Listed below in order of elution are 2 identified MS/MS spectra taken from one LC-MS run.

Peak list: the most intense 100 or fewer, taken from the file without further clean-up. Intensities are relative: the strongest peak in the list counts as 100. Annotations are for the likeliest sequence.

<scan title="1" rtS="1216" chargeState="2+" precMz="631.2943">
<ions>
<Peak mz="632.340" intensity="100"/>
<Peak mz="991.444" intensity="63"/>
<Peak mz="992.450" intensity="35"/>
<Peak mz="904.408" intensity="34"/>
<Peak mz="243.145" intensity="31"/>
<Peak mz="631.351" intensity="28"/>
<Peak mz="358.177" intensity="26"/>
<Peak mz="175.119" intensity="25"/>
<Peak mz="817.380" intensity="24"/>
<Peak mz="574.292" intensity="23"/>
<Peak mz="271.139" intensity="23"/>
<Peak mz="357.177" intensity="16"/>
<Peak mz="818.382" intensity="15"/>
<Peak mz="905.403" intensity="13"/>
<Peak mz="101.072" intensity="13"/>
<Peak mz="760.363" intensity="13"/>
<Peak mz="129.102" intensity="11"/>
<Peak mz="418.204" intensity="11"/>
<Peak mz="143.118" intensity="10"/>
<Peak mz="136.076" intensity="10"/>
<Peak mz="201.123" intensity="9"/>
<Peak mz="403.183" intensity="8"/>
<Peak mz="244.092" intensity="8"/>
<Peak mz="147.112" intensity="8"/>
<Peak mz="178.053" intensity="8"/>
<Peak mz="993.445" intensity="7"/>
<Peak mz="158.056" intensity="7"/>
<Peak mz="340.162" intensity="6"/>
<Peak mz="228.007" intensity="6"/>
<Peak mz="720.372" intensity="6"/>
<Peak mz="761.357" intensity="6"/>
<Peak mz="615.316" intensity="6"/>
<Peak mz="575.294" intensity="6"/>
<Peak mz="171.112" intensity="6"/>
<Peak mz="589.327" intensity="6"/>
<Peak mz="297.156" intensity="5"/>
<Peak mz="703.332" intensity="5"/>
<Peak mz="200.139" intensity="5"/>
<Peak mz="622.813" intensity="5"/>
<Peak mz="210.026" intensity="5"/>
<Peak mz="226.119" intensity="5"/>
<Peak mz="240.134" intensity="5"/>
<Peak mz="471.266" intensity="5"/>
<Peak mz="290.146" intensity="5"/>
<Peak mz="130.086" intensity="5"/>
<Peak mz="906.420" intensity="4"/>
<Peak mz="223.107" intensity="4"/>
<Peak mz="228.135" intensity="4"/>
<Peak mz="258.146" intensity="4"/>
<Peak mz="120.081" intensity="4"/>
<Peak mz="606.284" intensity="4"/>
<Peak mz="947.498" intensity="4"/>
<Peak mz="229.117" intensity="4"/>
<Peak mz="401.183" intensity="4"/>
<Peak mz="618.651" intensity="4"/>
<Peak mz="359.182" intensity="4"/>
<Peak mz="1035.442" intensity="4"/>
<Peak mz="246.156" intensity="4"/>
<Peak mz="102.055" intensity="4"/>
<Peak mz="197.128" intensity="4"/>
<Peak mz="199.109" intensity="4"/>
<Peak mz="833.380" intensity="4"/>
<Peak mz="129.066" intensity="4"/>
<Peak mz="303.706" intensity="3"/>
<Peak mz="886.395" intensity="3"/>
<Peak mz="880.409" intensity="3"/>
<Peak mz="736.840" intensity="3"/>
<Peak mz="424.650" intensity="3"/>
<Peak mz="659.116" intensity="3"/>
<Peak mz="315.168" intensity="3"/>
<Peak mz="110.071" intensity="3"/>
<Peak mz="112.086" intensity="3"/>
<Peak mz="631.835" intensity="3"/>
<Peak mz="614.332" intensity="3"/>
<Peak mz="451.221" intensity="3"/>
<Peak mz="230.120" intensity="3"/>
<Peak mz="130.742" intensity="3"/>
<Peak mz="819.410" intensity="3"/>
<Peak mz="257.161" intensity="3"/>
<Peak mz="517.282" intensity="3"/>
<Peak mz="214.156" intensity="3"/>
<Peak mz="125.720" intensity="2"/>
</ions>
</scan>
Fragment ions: 175.12 (y1) | 290.15 (y2) | 418.20 (y3) | 574.29 (y5) | 703.33 (y6) | 760.36 (y7) | 817.38 (y8) | 904.41 (y9) | 991.44 (y10) | 158.06 (b2) | 271.14 (b3) | 401.18 (y3-NH3) | 886.40 (y9-H2O) | 340.16 (b4-H2O) | 243.15 (a3) | 143.12 (internal GI-CO) | 171.11 (internal GI) | 200.14 (internal VQ-CO) | 201.12 (internal IS) | 228.14 (internal VQ) | 240.13 (internal GIS-H2O) | 244.09 (internal QD) | 258.15 (internal GIS) | 101.07 (Imm-Q) | 102.06 (Imm-E) | 112.09 (Imm-R-NH3) | 575.29 (y5 isotope) | 818.38 (y8 isotope) | 992.45 (y10 isotope) | 993.45 (y10 2nd isotope)
Peptide call: [Carbamyl]-GGISSGGEGVQDR
Estimated probability: 0.85
Other contenders: none found
Chemical formula: C48H80N18O22

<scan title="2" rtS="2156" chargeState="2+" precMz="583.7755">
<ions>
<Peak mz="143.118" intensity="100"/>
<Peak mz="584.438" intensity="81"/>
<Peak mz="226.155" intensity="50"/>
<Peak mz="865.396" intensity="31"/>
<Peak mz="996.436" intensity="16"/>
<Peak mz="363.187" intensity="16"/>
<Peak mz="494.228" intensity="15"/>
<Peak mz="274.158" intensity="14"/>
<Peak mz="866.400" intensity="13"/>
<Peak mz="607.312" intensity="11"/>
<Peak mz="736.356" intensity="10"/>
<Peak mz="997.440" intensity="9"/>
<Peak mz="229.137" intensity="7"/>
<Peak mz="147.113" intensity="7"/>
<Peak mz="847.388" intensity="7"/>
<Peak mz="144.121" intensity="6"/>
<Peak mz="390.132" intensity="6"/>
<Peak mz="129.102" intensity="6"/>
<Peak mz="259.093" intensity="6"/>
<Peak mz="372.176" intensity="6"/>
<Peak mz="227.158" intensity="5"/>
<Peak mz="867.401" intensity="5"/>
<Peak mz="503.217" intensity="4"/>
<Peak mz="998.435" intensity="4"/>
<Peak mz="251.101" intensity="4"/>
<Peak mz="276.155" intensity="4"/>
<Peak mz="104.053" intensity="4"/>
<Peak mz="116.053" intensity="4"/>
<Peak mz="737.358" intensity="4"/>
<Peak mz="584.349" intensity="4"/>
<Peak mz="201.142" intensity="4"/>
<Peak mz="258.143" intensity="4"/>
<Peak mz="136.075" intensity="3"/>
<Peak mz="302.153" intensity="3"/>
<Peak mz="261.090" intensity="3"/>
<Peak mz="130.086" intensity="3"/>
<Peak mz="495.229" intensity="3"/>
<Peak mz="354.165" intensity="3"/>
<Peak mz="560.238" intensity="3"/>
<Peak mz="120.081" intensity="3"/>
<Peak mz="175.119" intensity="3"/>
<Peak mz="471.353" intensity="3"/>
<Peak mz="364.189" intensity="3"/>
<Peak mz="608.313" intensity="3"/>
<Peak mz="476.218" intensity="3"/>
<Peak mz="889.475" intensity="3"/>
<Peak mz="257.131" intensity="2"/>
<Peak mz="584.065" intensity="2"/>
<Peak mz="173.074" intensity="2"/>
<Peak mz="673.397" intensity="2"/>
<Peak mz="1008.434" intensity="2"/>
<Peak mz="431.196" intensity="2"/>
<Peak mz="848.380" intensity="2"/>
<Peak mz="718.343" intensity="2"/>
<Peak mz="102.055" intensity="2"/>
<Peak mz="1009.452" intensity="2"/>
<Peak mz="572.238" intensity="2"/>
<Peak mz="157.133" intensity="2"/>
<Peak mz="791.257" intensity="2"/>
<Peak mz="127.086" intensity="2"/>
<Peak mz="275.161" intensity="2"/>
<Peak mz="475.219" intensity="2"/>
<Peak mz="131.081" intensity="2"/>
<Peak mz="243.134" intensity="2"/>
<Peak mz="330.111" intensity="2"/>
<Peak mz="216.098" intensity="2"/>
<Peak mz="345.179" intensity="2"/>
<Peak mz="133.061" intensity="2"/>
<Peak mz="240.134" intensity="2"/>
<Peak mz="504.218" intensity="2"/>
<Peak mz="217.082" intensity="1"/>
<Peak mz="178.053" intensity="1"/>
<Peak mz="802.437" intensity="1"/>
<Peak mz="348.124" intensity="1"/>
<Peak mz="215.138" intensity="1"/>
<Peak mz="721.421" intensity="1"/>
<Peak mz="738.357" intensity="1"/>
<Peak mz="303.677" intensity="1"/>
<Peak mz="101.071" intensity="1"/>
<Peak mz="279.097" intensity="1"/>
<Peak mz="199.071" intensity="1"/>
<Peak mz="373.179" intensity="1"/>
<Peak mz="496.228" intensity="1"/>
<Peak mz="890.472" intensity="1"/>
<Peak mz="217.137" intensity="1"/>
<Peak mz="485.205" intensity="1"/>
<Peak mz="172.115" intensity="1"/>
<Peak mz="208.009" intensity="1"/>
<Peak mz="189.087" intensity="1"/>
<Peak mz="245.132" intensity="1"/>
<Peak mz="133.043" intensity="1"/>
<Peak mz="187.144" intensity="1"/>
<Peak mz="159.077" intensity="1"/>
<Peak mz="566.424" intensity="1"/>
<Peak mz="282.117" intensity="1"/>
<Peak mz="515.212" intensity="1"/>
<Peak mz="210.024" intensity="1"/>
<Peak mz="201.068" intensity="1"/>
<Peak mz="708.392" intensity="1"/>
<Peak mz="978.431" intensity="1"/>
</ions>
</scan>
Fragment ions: 147.11 (y1) | 276.16 (y2) | 363.19 (y3) | 494.23 (y4) | 607.31 (y5) | 736.36 (y6) | 865.40 (y7) | 996.44 (y8) | 302.15 (b2) | 431.20 (b3) | 560.24 (b4) | 129.10 (y1-H2O) | 130.09 (y1-NH3) | 258.14 (y2-H2O) | 345.18 (y3-H2O) | 476.22 (y4-H2O) | 718.34 (y6-H2O) | 847.39 (y7-H2O) | 978.43 (y8-H2O) | 143.12 (a1) | 274.16 (a2) | 189.09 (internal SE-CO) | 199.07 (internal SE-H2O) | 215.14 (internal EI-CO) | 217.08 (internal SE) | 217.14 (internal IM-CO) | 243.13 (internal EI) | 245.13 (internal IM) | 259.09 (internal EE) | 261.09 (internal ME) | 330.11 (internal MSE-H2O) | 348.12 (internal MSE) | 354.17 (internal EEI-H2O) | 372.18 (internal EEI) | 390.13 (internal MEE) | 503.22 (internal MEEI) | 102.06 (Imm-E) | 104.05 (Imm-M) | 144.12 (a1 isotope) | 275.16 (a2 isotope) | 364.19 (y3 isotope) | 373.18 (internal EEI isotope) | 495.23 (y4 isotope) | 496.23 (y4 2nd isotope) | 504.22 (internal MEEI isotope) | 608.31 (y5 isotope) | 737.36 (y6 isotope) | 738.36 (y6 2nd isotope) | 866.40 (y7 isotope) | 867.40 (y7 2nd isotope) | 997.44 (y8 isotope) | 998.44 (y8 2nd isotope)
Peptide call: [Carbamidomethyl]-LMEEIMSEK
Estimated probability: 0.85
Other contenders: none found
Chemical formula: C48H83N11O18S2

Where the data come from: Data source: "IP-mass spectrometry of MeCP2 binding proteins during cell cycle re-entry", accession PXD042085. Organism of origin: Mus musculus. Sample conditions: strain: NIH3T3; material: cells; time: 9 hours. Proteins were proteolysed with trypsin. For these measurements the instrument was Q Exactive.